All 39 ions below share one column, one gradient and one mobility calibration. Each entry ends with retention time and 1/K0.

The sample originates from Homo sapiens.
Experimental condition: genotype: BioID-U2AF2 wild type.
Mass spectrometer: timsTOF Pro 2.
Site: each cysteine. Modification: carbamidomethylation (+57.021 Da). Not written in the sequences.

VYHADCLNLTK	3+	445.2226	41.6	0.769
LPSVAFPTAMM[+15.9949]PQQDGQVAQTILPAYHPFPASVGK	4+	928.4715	92.8	1.124
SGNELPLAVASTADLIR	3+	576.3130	86.1	0.914
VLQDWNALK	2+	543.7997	58.6	0.903
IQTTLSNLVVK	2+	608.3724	62.3	0.948
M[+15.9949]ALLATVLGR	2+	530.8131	71.4	0.875
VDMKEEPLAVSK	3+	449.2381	44.3	0.818
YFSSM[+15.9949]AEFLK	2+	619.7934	60.0	0.965
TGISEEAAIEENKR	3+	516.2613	37.3	0.872
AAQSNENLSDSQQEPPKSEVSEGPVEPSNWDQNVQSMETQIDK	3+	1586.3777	74.4	1.274
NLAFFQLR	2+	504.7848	76.4	0.871
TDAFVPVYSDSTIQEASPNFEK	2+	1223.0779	78.5	1.311
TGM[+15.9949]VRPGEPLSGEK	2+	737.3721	84.6	1.045
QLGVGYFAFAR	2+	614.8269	76.9	0.952
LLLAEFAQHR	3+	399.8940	60.3	0.758
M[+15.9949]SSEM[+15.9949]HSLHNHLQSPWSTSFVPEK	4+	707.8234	55.7	0.937
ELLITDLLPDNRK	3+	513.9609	80.9	0.818
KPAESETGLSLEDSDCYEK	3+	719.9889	48.7	0.921
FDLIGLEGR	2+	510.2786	73.3	0.868
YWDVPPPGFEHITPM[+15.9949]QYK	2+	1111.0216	74.1	1.223
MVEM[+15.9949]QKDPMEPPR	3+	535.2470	35.3	0.887
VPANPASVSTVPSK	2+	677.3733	42.2	0.996
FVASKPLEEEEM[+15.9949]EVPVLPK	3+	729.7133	69.8	0.970
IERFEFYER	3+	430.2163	52.7	0.758
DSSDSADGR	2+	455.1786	9.3	0.764
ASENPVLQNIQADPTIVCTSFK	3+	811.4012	83.3	1.053
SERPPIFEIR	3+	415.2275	55.9	0.757
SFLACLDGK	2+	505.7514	61.3	0.867
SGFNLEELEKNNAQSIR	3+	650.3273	64.3	0.878
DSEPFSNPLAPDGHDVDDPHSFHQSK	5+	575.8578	58.6	0.943
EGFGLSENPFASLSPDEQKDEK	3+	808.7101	79.5	0.976
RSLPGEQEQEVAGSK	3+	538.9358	29.6	0.878
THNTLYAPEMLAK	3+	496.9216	54.0	0.826
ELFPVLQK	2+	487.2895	67.5	0.866
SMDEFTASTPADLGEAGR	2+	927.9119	65.1	1.104
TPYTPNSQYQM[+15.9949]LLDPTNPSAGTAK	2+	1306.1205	68.5	1.324
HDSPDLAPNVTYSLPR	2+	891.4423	62.0	1.117
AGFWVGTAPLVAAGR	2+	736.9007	81.0	1.038
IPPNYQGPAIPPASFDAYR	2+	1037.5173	74.8	1.186